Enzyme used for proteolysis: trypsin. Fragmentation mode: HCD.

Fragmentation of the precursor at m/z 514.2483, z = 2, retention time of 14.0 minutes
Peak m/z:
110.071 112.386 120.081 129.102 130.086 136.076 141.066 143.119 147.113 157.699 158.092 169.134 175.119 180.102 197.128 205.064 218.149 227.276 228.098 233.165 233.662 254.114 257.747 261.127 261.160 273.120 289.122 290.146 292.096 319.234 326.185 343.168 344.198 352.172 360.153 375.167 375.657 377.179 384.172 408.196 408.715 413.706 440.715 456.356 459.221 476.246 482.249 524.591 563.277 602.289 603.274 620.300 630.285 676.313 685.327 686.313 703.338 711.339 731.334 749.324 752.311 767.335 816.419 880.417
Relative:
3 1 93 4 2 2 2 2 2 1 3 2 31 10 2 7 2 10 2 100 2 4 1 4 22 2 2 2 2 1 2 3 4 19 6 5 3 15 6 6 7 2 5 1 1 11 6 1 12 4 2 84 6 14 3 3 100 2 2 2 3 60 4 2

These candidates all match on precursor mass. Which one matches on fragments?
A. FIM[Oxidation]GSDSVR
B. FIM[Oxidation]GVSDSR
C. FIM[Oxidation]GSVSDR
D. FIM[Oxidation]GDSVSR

Answer: C
Per candidate, the matched b and y ions number 10 for A, 10 for B, 12 for C and 9 for D.

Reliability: 99%
Interpreted peaks: 120.081 imm(F), 158.092 y1-NH3, 175.119 y1, 205.064 M[Oxidation]G internal, 233.165 a2, 261.127 IM[Oxidation] internal, 261.160 b2, 273.120 y2-NH3, 290.146 y2, 292.096 M[Oxidation]GS internal, 344.198 b3-CH4SO, 352.172 y7-CH4SO++, 360.153 y3-NH3, 375.167 y7-H2O++, 375.657 y7-NH3++, 377.179 y3, 384.172 y7++, 408.196 b3, 408.715 y8-CH4SO++, 440.715 y8++, 459.221 y4-NH3, 476.246 y4, 482.249 precursor-CH4SO++, 563.277 y5, 602.289 y6-H2O, 603.274 y6-NH3, 620.300 y6, 703.338 y7-CH4SO, 749.324 y7-H2O, 767.335 y7, 816.419 y8-CH4SO, 880.417 y8